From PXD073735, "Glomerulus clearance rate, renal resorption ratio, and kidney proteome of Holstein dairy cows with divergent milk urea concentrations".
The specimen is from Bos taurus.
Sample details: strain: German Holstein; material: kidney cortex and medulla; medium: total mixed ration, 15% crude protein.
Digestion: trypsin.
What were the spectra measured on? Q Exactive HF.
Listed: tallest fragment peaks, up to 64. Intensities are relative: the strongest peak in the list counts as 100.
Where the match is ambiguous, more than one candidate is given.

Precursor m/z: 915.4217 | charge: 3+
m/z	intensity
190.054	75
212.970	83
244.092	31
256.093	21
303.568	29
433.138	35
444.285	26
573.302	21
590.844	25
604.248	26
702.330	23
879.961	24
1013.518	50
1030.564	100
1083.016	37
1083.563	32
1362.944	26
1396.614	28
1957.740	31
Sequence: (+42.01)-M(+15.99)EGGFGSDFGGSGGGKLDPGLIM(+15.99)EQVK, probability 0.60
Peak identities:
1030.56,y9
573.30,y10(2+) +D
879.96,y18(2+)
1083.02,y22(2+)
190.05,b1 +(+42.01)-M(+15.99)
433.14,b4 +EGG
1013.52,y9-NH3
244.09,internal-EGG